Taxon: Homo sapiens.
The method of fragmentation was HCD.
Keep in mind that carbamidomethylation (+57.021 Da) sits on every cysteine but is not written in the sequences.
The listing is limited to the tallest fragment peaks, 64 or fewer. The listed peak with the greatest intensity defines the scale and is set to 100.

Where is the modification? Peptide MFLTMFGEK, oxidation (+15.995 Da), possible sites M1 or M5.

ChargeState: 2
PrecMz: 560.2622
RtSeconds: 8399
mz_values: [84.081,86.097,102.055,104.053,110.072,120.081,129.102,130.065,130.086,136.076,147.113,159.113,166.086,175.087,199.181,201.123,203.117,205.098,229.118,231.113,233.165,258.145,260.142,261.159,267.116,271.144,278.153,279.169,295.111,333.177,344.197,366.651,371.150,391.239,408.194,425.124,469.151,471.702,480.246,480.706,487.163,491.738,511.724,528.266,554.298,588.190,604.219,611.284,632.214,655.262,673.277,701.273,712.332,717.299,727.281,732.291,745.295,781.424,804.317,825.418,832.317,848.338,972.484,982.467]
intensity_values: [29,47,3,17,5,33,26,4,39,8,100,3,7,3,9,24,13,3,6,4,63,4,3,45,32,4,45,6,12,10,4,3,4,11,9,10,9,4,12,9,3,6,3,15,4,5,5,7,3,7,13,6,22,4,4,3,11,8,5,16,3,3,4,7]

The modification must be on M1, not on M5, to fit b2 at 295.111, y6 at 712.332 and y7 at 825.418. M1 bears the modification, and the peptide is M[+15.9949]FLTMFGEK.

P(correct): 90%
Fragment annotation: K-NH3 immonium (84.081) | L/I immonium (86.097) | E immonium (102.055) | M immonium (104.053) | F immonium (120.081) | y1-H2O (129.102) | y1-NH3 (130.086) | y1 (147.113) | int FG (205.098) | b2-CH4SO (231.113) | int FL-CO (233.165) | y2-H2O (258.145) | int FL (261.159) | a2 (267.116) | b2 (295.111) | y3 (333.177) | b3-CH4SO (344.197) | b3 (408.194) | y4 (480.246) | parent-CH4SO^2 (528.266) | y5 (611.284) | y6 (712.332) | y7 (825.418) | y8 (972.484)